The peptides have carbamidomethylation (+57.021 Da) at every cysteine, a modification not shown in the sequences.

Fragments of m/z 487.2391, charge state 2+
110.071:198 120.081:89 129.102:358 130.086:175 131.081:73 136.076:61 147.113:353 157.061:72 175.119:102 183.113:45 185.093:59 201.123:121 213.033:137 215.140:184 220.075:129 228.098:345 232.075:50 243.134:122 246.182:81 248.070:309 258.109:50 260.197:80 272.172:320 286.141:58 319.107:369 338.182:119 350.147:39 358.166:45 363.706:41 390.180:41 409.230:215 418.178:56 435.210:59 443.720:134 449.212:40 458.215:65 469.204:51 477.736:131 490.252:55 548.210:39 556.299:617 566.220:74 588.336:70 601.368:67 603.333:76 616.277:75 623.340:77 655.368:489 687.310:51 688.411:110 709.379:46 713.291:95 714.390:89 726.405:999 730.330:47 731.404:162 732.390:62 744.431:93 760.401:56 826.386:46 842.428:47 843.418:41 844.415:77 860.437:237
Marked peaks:
175.12 → y1
272.17 → y2
409.23 → y3
556.30 → y4
655.37 → y5
726.41 → y6
363.71 → y6(2+)
443.72 → y7(2+)
248.07 → b2
319.11 → b3
418.18 → b4
709.38 → y6-17
435.21 → y7-17(2+)
220.08 → a2
390.18 → a4
232.08 → int. CA
110.07 → immonium H
120.08 → immonium F
Putative peptide: SCAVFHPR [0.99]
Formula: C42H64N14O11S
Intensity explained: 48%
Bonds covered: 7 of 7
From protein: Coatomer subunit alpha (Copa, Q8CIE6)
Protein positions: 253-260
Observed mass: 972.464 Da
Termini: one end was not made by the enzyme

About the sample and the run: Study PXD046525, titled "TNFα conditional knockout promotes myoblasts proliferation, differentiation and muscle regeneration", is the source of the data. Material from Mus musculus was analysed. Conditions of this sample: material: primary myoblasts; genotype: floxed control (Tnf flox); time: 2 days differentiation; extract: cytoplasmic protein fraction. The sample was digested using trypsin. Spectra from Orbitrap Exploris 480, fragmentation method HCD.